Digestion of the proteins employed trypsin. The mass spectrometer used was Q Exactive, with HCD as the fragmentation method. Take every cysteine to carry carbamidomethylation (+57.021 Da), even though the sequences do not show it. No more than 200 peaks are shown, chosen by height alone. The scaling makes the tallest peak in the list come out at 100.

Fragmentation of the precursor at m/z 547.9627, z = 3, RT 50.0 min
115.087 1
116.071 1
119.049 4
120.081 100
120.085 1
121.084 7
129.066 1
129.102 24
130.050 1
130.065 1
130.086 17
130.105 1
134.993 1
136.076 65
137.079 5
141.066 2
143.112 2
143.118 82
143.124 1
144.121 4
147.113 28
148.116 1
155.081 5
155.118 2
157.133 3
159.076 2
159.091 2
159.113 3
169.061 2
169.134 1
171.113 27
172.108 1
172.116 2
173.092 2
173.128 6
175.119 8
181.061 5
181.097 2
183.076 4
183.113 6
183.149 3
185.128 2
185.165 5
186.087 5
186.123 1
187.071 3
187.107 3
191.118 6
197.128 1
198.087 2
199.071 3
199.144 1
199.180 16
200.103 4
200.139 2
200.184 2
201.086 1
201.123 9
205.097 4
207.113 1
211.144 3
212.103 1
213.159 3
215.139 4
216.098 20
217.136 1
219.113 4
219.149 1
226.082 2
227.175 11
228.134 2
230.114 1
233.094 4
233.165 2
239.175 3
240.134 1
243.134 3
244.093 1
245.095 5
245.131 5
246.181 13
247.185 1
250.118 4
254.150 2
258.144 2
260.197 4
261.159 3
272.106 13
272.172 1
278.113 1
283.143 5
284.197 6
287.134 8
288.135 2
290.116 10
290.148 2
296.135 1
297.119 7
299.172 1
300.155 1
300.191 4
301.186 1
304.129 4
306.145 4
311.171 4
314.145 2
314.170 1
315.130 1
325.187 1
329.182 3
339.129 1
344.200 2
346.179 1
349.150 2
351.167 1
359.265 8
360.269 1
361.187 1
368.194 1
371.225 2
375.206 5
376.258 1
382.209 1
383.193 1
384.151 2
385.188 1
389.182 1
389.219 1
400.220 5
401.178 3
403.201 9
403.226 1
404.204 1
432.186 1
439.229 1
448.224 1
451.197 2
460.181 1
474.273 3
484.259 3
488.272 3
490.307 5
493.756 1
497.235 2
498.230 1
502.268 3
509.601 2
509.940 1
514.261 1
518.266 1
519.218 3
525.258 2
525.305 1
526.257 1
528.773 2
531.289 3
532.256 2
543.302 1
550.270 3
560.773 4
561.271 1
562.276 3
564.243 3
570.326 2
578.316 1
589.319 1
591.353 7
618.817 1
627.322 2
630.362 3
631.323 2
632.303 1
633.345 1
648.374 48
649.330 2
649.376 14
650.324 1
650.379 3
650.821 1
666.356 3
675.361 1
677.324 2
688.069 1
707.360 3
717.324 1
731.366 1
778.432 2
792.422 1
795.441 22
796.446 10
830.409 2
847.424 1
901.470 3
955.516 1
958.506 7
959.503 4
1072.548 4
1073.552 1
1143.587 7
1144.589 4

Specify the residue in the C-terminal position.
Residue: lysine (K).

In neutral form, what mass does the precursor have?
From (m/z − 1.00728) × 3 we get 1640.866 Da.

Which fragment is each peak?
y_1: 147.113
y_2: 246.181
y_3: 359.265
y_4: 490.307
y_5: 591.353
y_6: 648.374
y_7: 795.441
y_8: 958.506
y_9: 1072.548
y_10: 1143.587
b_2: 171.113
b_3: 284.197
b_4: 371.225
b_6: 570.326
b_8: 847.424
y_1-18: 129.102
y_1-17: 130.086
y_6-18: 630.362
y_7-18(2+): 389.219
y_11-18(2+): 627.322
b_7-18: 666.356
b_8-17: 830.409
a_2: 143.118
internal GT-18: 141.066
internal GT: 159.076
internal QA-28: 172.108
internal LS-28: 173.128
internal LS-18: 183.113
internal LV-28: 185.165
internal AN: 186.087
internal SQ-18: 198.087
internal IL-28: 199.180
internal QA: 200.103
internal LS: 201.123
internal FG: 205.097
internal LV: 213.159
internal SQ: 216.098
internal ML-28: 217.136
internal IL: 227.175
internal TM: 233.094
internal ML: 245.131
internal NY-28: 250.118
internal GTM-18: 272.106
internal NY: 278.113
internal SQA: 287.134
internal FGT-18: 288.135
internal GTM: 290.116
internal FGT: 306.145
internal LSQ-18: 311.171
internal QAN: 314.145
internal LSQ: 329.182
internal MLV: 344.200
internal TML: 346.179
internal ANY: 349.150
internal LSQA: 400.220
internal SQAN: 401.178
internal GTML: 403.201
Imm-F: 120.081
Imm-Y: 136.076
Imm-F M+1: 121.084
Imm-Y M+1: 137.079
a_2 M+1: 144.121
y_1 M+1: 148.116
b_2 M+1: 172.116
internal IL-28 M+1: 200.184
y_2 M+1: 247.185
y_3 M+1: 360.269
internal GTML M+1: 404.204
y_6 M+1: 649.376
y_6 M+2: 650.379
y_7 M+1: 796.446
y_8 M+1: 959.503
y_9 M+1: 1073.552
y_10 M+1: 1144.589

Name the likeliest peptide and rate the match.
GILSQANYFGTMLVK [secure]

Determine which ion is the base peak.
The ion Imm-F gives the peak at m/z 120.081; it corresponds to the immonium ion of phenylalanine.

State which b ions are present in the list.
b2, b3, b4, b6 and b8.